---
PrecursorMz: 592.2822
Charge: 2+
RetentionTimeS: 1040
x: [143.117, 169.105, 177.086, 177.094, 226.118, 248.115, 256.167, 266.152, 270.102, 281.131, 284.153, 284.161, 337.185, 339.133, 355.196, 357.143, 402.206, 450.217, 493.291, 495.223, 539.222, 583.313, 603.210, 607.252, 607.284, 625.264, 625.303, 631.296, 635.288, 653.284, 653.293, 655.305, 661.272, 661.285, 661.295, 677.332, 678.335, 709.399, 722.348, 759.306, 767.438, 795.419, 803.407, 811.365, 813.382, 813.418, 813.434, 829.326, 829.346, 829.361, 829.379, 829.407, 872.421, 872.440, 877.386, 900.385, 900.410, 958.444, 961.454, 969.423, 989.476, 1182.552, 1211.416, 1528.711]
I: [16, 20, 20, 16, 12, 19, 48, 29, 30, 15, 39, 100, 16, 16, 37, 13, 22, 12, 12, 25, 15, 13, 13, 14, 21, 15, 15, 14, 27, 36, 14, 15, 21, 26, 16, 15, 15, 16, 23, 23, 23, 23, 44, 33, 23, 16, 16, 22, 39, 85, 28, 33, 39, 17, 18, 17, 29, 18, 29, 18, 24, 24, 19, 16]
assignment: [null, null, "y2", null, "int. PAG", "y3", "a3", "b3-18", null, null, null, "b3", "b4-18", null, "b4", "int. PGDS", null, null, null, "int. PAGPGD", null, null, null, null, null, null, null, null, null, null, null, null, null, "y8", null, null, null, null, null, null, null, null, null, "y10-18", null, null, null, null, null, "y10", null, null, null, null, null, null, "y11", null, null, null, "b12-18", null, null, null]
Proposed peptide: [+42.0106]-AAVAPAGPGDSASA (high)
Modifications: acetylation on the N-terminus
Elemental formula: C49H78N14O20
Error: -1.5 ppm
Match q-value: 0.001
Source protein: NIPA-like protein 2 (NIPAL2, Q9H841)
Species: Homo sapiens
Order not fixed by the main ion series: A1-V3, P5-A6, G7-S11, S13-A14

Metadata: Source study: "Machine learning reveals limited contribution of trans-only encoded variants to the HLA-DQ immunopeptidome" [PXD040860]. Organism of origin: Homo sapiens. The sample: run type: fraction series; strain: IHW09043; material: HLA-homozygous B lymphoblastoid cells; medium: RPMI with 15% fetal bovine serum and sodium pyruvate; extract: HLA-DQ-bound peptides (SPVL3 antibody affinity eluate); fraction: RP-HPLC fraction 17. There was no protease digestion in this experiment. The spectra were recorded on TripleTOF 5600.